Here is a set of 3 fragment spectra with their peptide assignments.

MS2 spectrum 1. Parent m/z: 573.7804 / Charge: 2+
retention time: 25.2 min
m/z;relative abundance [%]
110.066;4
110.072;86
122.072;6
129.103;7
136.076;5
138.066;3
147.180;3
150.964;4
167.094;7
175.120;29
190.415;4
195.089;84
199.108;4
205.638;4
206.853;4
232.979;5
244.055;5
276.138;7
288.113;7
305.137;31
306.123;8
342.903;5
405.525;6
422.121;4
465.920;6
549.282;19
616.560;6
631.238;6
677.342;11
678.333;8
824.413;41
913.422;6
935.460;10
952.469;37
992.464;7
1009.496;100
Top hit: HGQFQAMATR, probability 99%
Peak identities:
H immonium 110.07
a2 167.09
y1 175.12
b2 195.09
internal QF 276.14
b3-H2O 305.14
b3-NH3 306.12
y5 549.28
y6 677.34
y7 824.41
y8 952.47
y9-NH3 992.46
y9 1009.50

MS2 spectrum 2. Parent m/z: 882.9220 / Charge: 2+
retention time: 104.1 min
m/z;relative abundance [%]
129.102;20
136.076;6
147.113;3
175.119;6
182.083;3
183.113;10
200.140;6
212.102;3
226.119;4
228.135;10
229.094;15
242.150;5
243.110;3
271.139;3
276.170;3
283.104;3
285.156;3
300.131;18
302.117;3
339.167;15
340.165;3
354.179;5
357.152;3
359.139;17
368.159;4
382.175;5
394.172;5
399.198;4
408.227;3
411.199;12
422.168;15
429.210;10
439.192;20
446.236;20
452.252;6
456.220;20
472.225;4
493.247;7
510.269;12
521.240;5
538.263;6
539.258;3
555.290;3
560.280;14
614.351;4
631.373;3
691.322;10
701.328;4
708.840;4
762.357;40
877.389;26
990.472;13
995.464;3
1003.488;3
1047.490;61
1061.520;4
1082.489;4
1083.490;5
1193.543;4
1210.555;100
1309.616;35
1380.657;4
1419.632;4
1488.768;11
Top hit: GVNNAVYGIDAMNPSSR, probability 99%
Peak identities:
a2 129.10
Y immonium 136.08
y1 175.12
internal NP 212.10
internal NN 229.09
b3 271.14
internal NAV 285.16
internal NNA 300.13
b4-NH3 368.16
internal VNNA 399.20
y4-NH3 429.21
y8²⁺ 439.19
y4 446.24
b5 456.22
b6-NH3 538.26
b6 555.29
y5 560.28
y6 691.32
b7-NH3 701.33
y7 762.36
y8 877.39
y9 990.47
b10 1003.49
y10 1047.49
y11 1210.56
y12 1309.62
y13 1380.66

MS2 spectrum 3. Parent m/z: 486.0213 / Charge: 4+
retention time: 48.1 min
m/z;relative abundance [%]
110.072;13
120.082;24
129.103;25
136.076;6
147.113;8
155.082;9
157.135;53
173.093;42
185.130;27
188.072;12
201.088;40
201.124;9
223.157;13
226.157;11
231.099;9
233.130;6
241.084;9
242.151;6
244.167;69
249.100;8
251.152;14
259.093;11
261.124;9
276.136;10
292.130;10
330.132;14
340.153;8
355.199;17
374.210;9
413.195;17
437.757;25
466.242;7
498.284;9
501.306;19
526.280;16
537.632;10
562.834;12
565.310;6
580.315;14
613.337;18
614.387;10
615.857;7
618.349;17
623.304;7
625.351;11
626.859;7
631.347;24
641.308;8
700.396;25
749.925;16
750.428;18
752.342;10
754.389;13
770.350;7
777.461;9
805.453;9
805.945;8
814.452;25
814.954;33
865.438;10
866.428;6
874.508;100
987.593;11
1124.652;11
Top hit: LAEEVFQHIPYIKEPK, probability 99%
Peak identities:
H immonium 110.07
F immonium 120.08
y1-H2O 129.10
Y immonium 136.08
y1 147.11
a2 157.14
internal AE-CO 173.09
b2 185.13
internal AE 201.09
internal HI-CO 223.16
y2-H2O 226.16
internal EE-CO 231.10
internal PY-CO 233.13
internal EE-H2O 241.08
y4-H2O²⁺ 242.15
y2 244.17
internal HI 251.15
internal EE 259.09
internal PY 261.12
internal FQ 276.14
internal AEE 330.13
y3-H2O 355.20
internal IPY 374.21
internal FQH 413.20
y7²⁺ 437.76
y4 501.31
internal FQHI 526.28
y9²⁺ 562.83
y5 614.39
y10-NH3²⁺ 618.35
y10²⁺ 626.86
internal PYIKE 631.35
y11²⁺ 700.40
y12²⁺ 749.93
y12²⁺ 13C 750.43
y6 777.46
y13-NH3²⁺ 805.95
y13²⁺ 814.45
y13²⁺ 13C 814.95
y7 874.51
y8 987.59
y9 1124.65

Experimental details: Source organism: Homo sapiens. The spectra were recorded with HCD fragmentation.